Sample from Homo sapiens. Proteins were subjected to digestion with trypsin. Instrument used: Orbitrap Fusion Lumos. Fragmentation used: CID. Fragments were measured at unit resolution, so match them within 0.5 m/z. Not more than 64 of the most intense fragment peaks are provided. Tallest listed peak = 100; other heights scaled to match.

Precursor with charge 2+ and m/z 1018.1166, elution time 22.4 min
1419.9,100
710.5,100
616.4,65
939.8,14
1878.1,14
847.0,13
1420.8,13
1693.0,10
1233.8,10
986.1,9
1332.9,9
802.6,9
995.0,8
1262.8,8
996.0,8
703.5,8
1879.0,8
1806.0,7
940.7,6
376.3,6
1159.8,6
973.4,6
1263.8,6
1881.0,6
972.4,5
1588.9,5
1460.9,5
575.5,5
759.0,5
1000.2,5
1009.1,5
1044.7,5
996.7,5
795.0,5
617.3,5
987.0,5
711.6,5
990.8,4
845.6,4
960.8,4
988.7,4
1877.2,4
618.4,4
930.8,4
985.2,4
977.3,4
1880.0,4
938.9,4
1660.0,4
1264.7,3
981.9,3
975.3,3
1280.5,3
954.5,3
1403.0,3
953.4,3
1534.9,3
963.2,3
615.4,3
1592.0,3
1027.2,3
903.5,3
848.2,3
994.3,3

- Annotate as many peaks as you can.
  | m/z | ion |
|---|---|
| 376.3 | y1 |
| 575.5 | y3 |
| 616.4 | b4 |
| 617.3 | b4 isotope |
| 703.5 | y4 |
| 710.5 | y8++ |
| 795.0 | b10++ |
| 802.6 | y5 |
| 847.0 | y11++ |
| 1159.8 | y6 |
| 1233.8 | b7 |
| 1332.9 | b8 |
| 1403.0 | y8-NH3 |
| 1419.9 | y8 |
| 1420.8 | y8 isotope |
| 1460.9 | b9 |
| 1534.9 | y9 |
| 1588.9 | b10 |
| 1592.0 | y10 |
| 1660.0 | b11 |
| 1693.0 | y11 |

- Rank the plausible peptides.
  (tmt)-ITGDPYK(tmt)VQQAK(tmt), almost certain

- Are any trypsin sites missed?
  Cleavage was missed after K7, for a total of 1.

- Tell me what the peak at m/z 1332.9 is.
  The peak at m/z 1332.9 is the ion b8, which here means the first 8 residues (ITGDPYKV), charge 1+.